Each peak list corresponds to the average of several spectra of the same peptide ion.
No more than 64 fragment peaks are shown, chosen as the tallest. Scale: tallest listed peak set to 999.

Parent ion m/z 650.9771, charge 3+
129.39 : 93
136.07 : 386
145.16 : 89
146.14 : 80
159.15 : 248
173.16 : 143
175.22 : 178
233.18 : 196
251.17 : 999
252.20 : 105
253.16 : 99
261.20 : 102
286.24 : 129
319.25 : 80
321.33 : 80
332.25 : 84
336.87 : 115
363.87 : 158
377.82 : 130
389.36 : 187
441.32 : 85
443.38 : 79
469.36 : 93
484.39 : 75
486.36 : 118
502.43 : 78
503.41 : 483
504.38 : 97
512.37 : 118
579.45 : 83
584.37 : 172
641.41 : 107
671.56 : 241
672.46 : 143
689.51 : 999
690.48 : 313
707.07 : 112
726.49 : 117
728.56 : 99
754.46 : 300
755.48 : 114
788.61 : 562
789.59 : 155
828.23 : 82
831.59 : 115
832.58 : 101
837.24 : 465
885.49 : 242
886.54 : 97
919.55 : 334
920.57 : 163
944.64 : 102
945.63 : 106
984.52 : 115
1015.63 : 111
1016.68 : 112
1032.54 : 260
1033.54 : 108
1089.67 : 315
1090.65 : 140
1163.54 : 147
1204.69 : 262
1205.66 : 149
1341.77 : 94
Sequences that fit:
  DYPYAHDGLMVWNTIR	confident
Intensity explained: 63%; Bonds covered: 11 of 15; Order taken from the database: D1-Y2, P3-Y4, G8-L9, T14-I15
Identified fragments:
m/z 175.22: y1
m/z 389.36: y3
m/z 503.41: y4
m/z 689.51: y5
m/z 919.55: y7
m/z 1089.67: y9
m/z 1204.69: y10
m/z 1341.77: y11
m/z 671.56: y11++
m/z 707.07: y12++
m/z 837.24: y14++
m/z 1032.54: b9
m/z 1163.54: b10
m/z 486.36: y4-NH3
m/z 1015.63: y8-NH3
m/z 261.20: b2-H2O
m/z 251.17: a2
m/z 788.61: y6 or y13++
m/z 136.07: imm. Y
m/z 159.15: imm. W
m/z 504.38: y4 iso1
m/z 690.48: y5 iso1
m/z 920.57: y7 iso1
m/z 1033.54: b9 iso1
m/z 1090.65: y9 iso1
m/z 1205.66: y10 iso1

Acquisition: In terms of species, the sample is from Zea mays. The peptide ions were fragmented by HCD. Fragment m/z values are accurate only to about 0.5.